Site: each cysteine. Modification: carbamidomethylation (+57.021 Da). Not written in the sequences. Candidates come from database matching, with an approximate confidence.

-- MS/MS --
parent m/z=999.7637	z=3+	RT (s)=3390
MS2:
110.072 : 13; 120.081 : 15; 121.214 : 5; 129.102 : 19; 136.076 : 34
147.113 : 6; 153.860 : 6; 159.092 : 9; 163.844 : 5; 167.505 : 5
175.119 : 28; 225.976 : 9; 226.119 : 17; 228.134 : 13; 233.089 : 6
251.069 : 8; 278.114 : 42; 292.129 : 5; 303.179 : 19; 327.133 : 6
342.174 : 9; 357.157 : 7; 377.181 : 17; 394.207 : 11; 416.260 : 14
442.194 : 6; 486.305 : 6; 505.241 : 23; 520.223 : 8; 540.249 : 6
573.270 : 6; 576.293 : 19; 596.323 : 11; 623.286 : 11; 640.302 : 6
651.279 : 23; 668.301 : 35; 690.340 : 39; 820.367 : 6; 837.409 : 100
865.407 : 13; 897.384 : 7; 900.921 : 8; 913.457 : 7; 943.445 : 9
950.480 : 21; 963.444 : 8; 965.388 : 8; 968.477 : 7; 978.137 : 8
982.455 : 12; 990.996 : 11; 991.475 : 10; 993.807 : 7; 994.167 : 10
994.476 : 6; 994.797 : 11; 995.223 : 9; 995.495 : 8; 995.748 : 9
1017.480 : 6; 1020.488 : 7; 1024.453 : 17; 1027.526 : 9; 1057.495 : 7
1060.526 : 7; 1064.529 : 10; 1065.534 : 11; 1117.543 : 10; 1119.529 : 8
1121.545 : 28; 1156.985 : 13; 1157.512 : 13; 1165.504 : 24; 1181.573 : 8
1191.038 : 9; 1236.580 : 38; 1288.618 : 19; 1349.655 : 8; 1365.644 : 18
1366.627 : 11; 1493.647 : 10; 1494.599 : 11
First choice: YNVQYPQMYSDDQEN(deam)GNIFNCIQR
Reliability: 0.99
Alternatives: -
Molecular formula: C128H185N35O45S2; Precursor error: -0.4 ppm; Matched intensity: 58%; Cleavages seen: 16 of 23; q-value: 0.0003; Neutral mass: 2996.269 Da; Residues the ladder does not order: Y1-N2, P6-M8, Y9-Q13
Annotated peaks: y1 = 175.119; y2 = 303.179; y3 = 416.260; y4 = 576.293; y5 = 690.340; y6 = 837.409; y7 = 950.480; y8 = 1064.529; y9 = 1121.545; y10 = 1236.580; y11 = 1365.644; y19++ = 1165.504; b2 = 278.114; b3 = 377.181; b4 = 505.241; b5 = 668.301; b8 = 1024.453; y6-NH3 = 820.367; y15-NH3++ = 897.384; y19-NH3++ = 1156.985; b5-NH3 = 651.279; internal PQ = 226.119; internal VQ = 228.134; internal QY = 292.129; internal PQM = 357.157; internal YPQM = 520.223; imm. F = 120.081; imm. Y = 136.076; y8 iso1 = 1065.534

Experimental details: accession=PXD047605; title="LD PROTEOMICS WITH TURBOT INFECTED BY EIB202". The sample analysed here came from Scophthalmus maximus. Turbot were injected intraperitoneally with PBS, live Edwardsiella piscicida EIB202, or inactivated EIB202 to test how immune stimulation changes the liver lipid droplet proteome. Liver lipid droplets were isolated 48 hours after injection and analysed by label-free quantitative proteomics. Experimental condition: material: liver lipid droplets; time: 48 hours post-injection; treatment: PBS injection (control). For digestion, trypsin was used. MS/MS on Q Exactive HF, fragmentation by HCD.